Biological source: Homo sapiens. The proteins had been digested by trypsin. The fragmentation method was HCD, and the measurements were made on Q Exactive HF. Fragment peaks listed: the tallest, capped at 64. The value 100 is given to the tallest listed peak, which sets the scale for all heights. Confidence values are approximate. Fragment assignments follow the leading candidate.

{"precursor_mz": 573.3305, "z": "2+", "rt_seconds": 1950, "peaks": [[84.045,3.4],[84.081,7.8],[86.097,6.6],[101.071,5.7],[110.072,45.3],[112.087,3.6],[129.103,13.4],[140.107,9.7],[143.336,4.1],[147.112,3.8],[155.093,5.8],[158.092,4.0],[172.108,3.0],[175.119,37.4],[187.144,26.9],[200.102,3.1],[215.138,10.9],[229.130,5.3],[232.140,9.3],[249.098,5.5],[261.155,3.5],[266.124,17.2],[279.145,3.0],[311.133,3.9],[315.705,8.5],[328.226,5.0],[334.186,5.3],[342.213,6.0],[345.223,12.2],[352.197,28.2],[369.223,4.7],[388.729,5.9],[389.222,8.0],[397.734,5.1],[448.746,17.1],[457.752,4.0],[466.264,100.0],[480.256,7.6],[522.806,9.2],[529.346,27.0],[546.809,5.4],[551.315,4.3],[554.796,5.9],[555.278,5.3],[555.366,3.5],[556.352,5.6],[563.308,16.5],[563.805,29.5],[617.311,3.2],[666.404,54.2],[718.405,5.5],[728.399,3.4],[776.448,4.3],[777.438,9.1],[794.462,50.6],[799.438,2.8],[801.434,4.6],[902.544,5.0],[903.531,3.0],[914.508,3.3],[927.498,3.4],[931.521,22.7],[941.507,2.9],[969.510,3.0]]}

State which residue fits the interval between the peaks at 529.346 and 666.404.
With a residue mass of 137.059, histidine (H) matches the gap of 137.058.

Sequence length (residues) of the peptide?
9 amino acid residues.

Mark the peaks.
- y1, 175.12
- y2, 232.14
- y3, 345.22
- y4, 529.35
- y5, 666.40
- y6, 794.46
- y6++, 397.73
- y7, 931.52
- y7++, 466.26
- y8++, 522.81
- b2, 215.14
- b3, 352.20
- b4, 480.26
- b5, 617.31
- b6, 801.43
- y1-NH3, 158.09
- y6-NH3, 777.44
- y6-NH3++, 389.22
- y7-NH3++, 457.75
- b3-H2O, 334.19
- a2, 187.14
- int(HQ), 266.12
- immonium Q-NH3, 84.05
- immonium L/I, 86.10
- immonium Q, 101.07
- immonium H, 110.07
- immonium R-NH3, 112.09

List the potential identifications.
TLHQHK(+56.03)LGR
Conf.: 0.90

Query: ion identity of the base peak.
m/z 466.264 is assigned as y7++, that is, the last 7 residues (HQHKLGR), charge 2+.

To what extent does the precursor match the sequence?
Expected m/z 573.3305; deviation -0.1 ppm.

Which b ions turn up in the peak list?
b2, b3, b4, b5 and b6.